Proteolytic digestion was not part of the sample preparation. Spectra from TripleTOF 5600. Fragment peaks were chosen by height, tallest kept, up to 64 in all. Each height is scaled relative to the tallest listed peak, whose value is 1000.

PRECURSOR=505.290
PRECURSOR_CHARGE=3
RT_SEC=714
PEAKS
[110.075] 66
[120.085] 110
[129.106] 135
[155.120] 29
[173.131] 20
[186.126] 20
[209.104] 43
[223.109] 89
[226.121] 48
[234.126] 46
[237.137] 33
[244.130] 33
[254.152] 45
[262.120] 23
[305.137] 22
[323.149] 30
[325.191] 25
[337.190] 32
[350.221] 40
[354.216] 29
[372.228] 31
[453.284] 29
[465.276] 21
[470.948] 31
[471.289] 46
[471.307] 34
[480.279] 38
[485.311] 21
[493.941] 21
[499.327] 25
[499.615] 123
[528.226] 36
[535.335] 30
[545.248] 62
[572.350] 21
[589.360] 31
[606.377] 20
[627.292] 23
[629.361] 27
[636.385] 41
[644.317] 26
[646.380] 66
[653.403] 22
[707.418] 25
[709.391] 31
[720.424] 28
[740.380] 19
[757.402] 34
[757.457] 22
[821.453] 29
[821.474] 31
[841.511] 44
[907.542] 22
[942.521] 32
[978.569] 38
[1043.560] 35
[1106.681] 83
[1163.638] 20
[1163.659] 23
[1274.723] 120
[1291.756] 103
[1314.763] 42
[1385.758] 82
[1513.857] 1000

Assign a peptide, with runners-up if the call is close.
KAATVTGKLVHANFG - 0.99

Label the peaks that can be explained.
223.11 (y2+); 226.12 (int(AAT-H2O)); 244.13 (int(AAT)); 254.15 (b3-NH3+); 323.15 (int(HAN)); 350.22 (int(LVH)); 354.22 (b4-H2O+); 372.23 (b4+); 453.28 (b5-H2O+); 471.29 (b5+); 485.31 (b10++); 499.62 (parent-NH3+++); 528.23 (y5-NH3+); 545.25 (y5+); 572.35 (b6+); 589.36 (b12++); 627.29 (y6-NH3+); 629.36 (b7+); 644.32 (y6+); 646.38 (b13++); 740.38 (y7-NH3+); 757.40 (y7+); 757.46 (b8+); 942.52 (y9+); 1043.56 (y10+); 1106.68 (b11+); 1274.72 (b13-NH3+); 1291.76 (b13+); 1385.76 (y14+); 1513.86 (parent+)